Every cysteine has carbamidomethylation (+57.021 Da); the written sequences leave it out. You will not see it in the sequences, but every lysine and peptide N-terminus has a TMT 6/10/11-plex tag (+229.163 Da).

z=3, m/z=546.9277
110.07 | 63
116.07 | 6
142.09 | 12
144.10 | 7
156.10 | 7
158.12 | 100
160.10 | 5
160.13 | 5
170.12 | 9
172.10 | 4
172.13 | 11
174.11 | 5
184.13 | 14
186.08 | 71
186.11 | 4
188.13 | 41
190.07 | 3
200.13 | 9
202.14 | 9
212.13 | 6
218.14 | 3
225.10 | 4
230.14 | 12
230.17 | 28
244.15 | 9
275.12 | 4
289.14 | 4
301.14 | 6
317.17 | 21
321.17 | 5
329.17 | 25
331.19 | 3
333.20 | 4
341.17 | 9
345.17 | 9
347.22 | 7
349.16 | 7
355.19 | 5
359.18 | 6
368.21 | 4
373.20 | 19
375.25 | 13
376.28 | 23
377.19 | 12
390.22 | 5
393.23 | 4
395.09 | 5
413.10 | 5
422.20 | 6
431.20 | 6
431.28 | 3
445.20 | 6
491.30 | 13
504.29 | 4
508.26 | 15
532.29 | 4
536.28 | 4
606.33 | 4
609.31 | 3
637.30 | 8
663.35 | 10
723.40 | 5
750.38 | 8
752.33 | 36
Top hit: YDEDHSGDDK 0.99
Modifications: only the fixed ones | Matched intensity: 28% | Backbone bonds with an ion: 9 of 9 | Protein: E3 ubiquitin-protein ligase UBR4 (Ubr4, A2AN08) | Location: 4644-4653 | Order taken from the database: none
Identified fragments: 110.07 = imm(H); 230.17 = tag ion; 376.28 = y1+; 393.23 = b1+; 445.20 = b5++; 491.30 = y2+; 508.26 = b2+; 606.33 = y3+; 609.31 = a3+; 637.30 = b3+; 663.35 = y4+; 750.38 = y5+; 752.33 = b4+

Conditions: The sample material stems from Mus musculus. Conditions of this sample: strain: C57BL/6 background; material: tibialis anterior muscle; health: mixed: healthy and Duchenne muscular dystrophy models; multiplexed genotypes: wild type, mdx, mdx52 (3 mice each); fraction: IEF fraction 14. Digest: trypsin. Fragment spectra were generated by HCD and measured on Q Exactive.